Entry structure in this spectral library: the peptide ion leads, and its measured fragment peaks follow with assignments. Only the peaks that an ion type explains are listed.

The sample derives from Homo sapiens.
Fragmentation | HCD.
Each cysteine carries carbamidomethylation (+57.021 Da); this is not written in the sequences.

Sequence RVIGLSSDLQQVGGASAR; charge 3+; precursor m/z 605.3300
129.066 2 int(GA)
158.092 4 y1-NH3
175.119 9 y1
183.113 4 int(LS-H2O)
200.140 4 int(QV-CO)
201.123 3 int(LS)
228.135 2 int(QV)
228.181 2 a2
242.151 4 int(LQ)
246.156 3 y2
256.177 3 b2
257.125 4 int(QQ)
272.089 3 int(SSD-H2O)
290.099 5 int(SSD)
313.704 2 b6(2+)
316.160 3 y3-NH3
333.189 6 y3
341.266 3 a3
364.196 2 y8-H2O(2+)
369.263 7 b3
403.183 3 int(LSSD)
404.227 4 y4
405.728 2 b8-H2O(2+)
414.732 3 b8(2+)
426.285 5 b4
428.227 3 y9-H2O(2+)
461.248 16 y5
500.258 2 y6-H2O
501.242 4 y6-NH3
511.373 6 a5
518.269 100 y6
539.368 24 b5
590.826 2 b11-NH3(2+)
599.332 4 b11(2+)
608.389 2 b6-H2O
617.337 34 y7
626.400 6 b6
713.431 3 b7
727.386 3 y8-H2O
728.370 6 y8-NH3
745.396 19 y8
810.450 1 b8-H2O
828.458 56 b8
856.428 3 y9-NH3
873.451 4 y9
941.543 13 b9
1069.600 8 b10
1197.652 2 b11
Confidence: good, 90%